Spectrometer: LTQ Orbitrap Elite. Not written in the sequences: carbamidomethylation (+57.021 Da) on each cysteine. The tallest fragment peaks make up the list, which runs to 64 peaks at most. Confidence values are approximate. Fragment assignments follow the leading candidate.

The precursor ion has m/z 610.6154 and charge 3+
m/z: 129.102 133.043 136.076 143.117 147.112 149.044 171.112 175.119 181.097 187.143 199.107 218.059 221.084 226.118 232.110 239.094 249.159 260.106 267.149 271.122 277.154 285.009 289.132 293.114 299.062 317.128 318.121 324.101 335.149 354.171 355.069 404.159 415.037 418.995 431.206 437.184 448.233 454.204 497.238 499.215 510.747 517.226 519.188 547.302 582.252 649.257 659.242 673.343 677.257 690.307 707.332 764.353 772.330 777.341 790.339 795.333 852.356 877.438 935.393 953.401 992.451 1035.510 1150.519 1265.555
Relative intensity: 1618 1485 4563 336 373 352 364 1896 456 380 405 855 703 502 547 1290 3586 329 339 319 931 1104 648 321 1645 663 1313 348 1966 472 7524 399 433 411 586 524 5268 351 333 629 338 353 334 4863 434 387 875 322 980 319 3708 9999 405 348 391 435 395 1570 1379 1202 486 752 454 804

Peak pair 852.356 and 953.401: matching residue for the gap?
The spacing of 101.045 matches threonine (T), whose residue mass is 101.048.

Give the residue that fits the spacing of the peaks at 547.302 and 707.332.
Here the gap is 160.030, a match for cysteine (C) with carbamidomethylation with its residue mass of 160.031.

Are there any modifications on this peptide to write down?
None to report.

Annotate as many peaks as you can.
764.353	y6
448.233	y3
547.302	y4
136.076	imm(Y)
707.332	y5
249.159	a2
335.149	y2
175.119	y1
877.438	y7
133.043	imm(C(cam))
935.393	b8-H2O
318.121	y2-NH3
953.401	b8
277.154	b2
218.059	internal-GC
1265.555	y11
1035.510	y9
317.128	internal-GCV
289.132	internal-CK
431.206	y3-NH3
232.110	internal-CV-CO
437.184	b3
354.171	y5 2+
795.333	b6
404.159	internal-CKD
852.356	b7
171.112	internal-LG
324.101	internal-YC
777.341	y13 2+
143.117	internal-LG-CO
519.188	internal-CKDD
260.106	internal-CV
690.307	y5-NH3

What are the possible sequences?
LYCKDDGTLGCVICR (confidence 99%)

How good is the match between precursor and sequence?
Calc. m/z 610.6163, error -1.4 ppm.

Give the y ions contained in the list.
y1, y2, y3, y4, y5, y6, y7, y9, y11 and y13.

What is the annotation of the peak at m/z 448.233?
The peak at m/z 448.233 belongs to y3, i.e. the last 3 residues (ICR), charge 1+.

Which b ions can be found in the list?
b2, b3, b6, b7 and b8.